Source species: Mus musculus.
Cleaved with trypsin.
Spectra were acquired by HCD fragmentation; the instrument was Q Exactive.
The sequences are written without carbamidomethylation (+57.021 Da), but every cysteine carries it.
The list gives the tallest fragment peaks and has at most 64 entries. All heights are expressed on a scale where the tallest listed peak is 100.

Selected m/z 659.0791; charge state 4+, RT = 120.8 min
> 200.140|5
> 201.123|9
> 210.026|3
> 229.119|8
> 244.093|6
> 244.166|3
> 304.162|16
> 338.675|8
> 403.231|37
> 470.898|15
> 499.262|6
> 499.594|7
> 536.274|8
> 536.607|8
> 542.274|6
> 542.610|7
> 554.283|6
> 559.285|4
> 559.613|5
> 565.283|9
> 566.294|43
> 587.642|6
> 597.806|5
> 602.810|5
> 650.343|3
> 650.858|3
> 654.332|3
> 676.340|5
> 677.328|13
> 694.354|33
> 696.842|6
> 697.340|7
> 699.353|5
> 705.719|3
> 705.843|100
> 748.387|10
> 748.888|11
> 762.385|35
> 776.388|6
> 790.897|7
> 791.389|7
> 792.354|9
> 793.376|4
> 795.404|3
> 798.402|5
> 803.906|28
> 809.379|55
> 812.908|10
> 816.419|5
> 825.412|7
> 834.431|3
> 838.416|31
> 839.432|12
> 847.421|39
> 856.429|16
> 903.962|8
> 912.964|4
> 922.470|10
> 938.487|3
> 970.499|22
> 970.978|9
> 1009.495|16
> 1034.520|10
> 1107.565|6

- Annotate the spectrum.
  - y2 +ER, 304.162
- y3 +V, 403.231
- y4 +Y, 566.294
- y5 +Q, 694.354
- y6 +D, 809.379
- y7 +L, 922.470
- y8 +S, 1009.495
- b9, 1107.565
- b9++, 554.283
- b10++ +S, 597.806
- b12++ +TD, 705.843
- b12+++, 470.898
- b13++ +I, 762.385
- b14++ +T, 812.908
- b14+++, 542.274
- b15++ +S, 856.429
- b16++ +L, 912.964
- b18++ +DQ, 1034.520
- y5-H2O, 676.340
- y5-NH3, 677.328
- y5-H2O++, 338.675
- y6-NH3, 792.354
- b7-NH3, 816.419
- b12-H2O++, 696.842
- b14-H2O++, 803.906
- b15-H2O++, 847.421
- b16-H2O++, 903.962
- internal SL, 201.123
- internal DI, 229.119
- internal DQ, 244.093
- b14+++ iso1, 542.610
- b12-H2O++ iso1, 697.340

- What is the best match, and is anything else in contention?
  LLRFQ[Deamidated]SSHHSTDITSLDQYVER
Match confidence: 0.85
Other candidates: other [0.15]

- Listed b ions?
  b9, b10, b12, b13, b14, b15, b16 and b18.

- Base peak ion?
  At m/z 705.843 the ion is b12++, which denotes the first 12 residues (LLRFQSSHHSTD), charge 2+.